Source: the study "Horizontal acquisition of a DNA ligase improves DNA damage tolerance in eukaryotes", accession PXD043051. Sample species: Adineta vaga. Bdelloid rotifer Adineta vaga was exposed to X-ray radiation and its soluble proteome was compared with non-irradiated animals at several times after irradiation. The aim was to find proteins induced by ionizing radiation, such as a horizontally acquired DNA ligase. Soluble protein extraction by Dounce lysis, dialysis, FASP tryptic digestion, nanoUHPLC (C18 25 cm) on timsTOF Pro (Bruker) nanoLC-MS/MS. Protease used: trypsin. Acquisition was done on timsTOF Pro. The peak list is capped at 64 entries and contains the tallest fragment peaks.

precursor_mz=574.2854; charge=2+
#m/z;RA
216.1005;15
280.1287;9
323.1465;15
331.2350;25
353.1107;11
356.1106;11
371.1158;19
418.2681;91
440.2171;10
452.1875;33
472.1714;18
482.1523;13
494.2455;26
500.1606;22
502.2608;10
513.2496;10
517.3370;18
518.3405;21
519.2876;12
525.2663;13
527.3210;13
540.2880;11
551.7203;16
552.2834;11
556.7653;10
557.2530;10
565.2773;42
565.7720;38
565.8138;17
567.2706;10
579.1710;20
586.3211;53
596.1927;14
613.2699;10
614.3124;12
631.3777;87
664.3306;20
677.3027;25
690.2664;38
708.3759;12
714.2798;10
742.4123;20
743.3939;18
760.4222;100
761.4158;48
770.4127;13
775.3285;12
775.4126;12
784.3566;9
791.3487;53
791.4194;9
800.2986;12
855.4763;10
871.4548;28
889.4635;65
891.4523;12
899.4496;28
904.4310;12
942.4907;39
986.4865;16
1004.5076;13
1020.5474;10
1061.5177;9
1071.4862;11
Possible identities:
* SGNEENVSLAK	99%
Calculated mass: 1146.5517 Da
Bonds covered: 7 of 10
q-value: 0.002
Precursor neutral mass: 1146.556 Da
Fragment ions: y3+ at 331.24 | y4+ at 418.27 | y5+ at 517.34 | y6+ at 631.38 | y7+ at 760.42 | y8+ at 889.46 | y9++ at 502.26 | y7-H2O+ at 742.41 | y7-NH3+ at 743.39 | y8-H2O+ at 871.45 | y9-NH3+ at 986.49 | b4-NH3+ at 371.12 | b5-NH3+ at 500.16 | b8-NH3+ at 800.30 | precursor-H2O++ at 565.28 | precursor-NH3++ at 565.77